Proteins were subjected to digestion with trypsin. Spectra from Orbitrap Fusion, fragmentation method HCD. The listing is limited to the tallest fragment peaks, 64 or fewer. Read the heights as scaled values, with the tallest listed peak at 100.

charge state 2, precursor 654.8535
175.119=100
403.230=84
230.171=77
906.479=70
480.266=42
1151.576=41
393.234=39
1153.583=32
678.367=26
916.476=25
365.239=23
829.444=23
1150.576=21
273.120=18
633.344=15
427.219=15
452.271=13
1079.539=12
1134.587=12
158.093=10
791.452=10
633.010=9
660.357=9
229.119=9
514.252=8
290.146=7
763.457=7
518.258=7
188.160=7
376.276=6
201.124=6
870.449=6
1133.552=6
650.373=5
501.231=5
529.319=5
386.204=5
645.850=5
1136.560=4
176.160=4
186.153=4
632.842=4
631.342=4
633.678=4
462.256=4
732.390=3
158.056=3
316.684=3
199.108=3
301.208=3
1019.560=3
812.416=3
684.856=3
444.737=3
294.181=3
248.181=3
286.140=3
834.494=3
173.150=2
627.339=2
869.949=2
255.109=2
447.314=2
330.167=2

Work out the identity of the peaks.
y1 at 175.12 | y2 at 290.15 | y3 at 403.23 | y4 at 518.26 | y5 at 631.34 | y6 at 732.39 | y7 at 829.44 | y8 at 916.48 | b1 at 393.23 | b2 at 480.27 | b4 at 678.37 | b5 at 791.45 | b6 at 906.48 | b7 at 1019.56 | b8 at 1134.59 | y1-NH3 at 158.09 | y2-NH3 at 273.12 | y3-NH3 at 386.20 | y4-NH3 at 501.23 | y7-NH3 at 812.42 | b2-H2O at 462.26 | b4-H2O at 660.36 | a1 at 365.24 | a2 at 452.27 | a4 at 650.37 | a5 at 763.46 | parent-H2O^2+ at 645.85 | internal-PT at 199.11 | internal-LD-CO at 201.12 | internal-LD at 229.12 | internal-SPT at 286.14 | internal-TLD at 330.17 | internal-PTLD at 427.22 | intact tag at 230.17

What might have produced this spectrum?
(+229.16)-YSPTLDIDR, 99%

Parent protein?
Neprilysin-like 21 (Nepl21, Q9Y136), residues 292 to 300.

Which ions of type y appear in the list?
y1, y2, y3, y4, y5, y6, y7 and y8.

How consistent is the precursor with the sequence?
The theoretical m/z is 654.8535, which gives an error of 0.0 ppm.